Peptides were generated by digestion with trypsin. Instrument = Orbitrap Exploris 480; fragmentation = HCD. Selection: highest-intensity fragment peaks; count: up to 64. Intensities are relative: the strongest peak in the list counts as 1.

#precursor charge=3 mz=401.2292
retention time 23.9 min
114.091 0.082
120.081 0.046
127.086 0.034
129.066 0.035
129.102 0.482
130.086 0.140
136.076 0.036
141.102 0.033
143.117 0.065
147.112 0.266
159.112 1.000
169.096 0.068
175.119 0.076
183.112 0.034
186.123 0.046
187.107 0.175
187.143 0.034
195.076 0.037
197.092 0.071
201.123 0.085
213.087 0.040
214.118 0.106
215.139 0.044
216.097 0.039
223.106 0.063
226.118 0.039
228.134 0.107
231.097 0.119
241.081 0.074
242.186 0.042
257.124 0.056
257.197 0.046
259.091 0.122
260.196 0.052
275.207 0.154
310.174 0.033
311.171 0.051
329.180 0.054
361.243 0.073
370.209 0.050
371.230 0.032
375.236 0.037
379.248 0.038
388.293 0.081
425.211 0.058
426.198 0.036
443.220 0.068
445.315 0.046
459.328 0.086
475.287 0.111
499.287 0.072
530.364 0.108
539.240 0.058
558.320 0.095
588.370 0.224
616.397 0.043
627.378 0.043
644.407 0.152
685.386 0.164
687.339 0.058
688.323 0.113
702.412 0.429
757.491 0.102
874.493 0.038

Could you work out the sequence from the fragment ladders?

The neutral mass calculated from the precursor m/z 401.2292 and charge 3+ is 1200.666 Da.

y ladder from the C-terminus, baseline water + proton = 19.018:
y1 147.112: +128.094 = K
y2 275.207: +128.095 = K
y3 388.293: +113.086 = L/I
y4 459.328: +71.035 = A
y5 530.364: +71.036 = A
y6 644.407: +114.043 = N
y7 757.491: +113.084 = L/I
End of the y ladder to MH+: 444.18 = an unassigned stretch

That gives [444.18]LNAALKK; these steps do not settle the rest. Mass does not tell L from I, so L stands for either.

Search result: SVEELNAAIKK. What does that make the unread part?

444.18 Da is SVEE, whose residues add up to 444.186.
The whole peptide comes to 1200.671 Da, against 1200.666 measured.

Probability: 0.99
Matched peaks: 147.112 is y1; 275.207 is y2; 388.293 is y3; 459.328 is y4; 530.364 is y5; 644.407 is y6; 757.491 is y7; 379.248 is y7^2; 187.107 is b2; 129.102 is y1-H2O; 130.086 is y1-NH3; 257.197 is y2-H2O; 627.378 is y6-NH3; 499.287 is y9-H2O^2; 169.096 is b2-H2O; 159.112 is a2; 257.124 is internal NAA; 370.209 is internal LNAA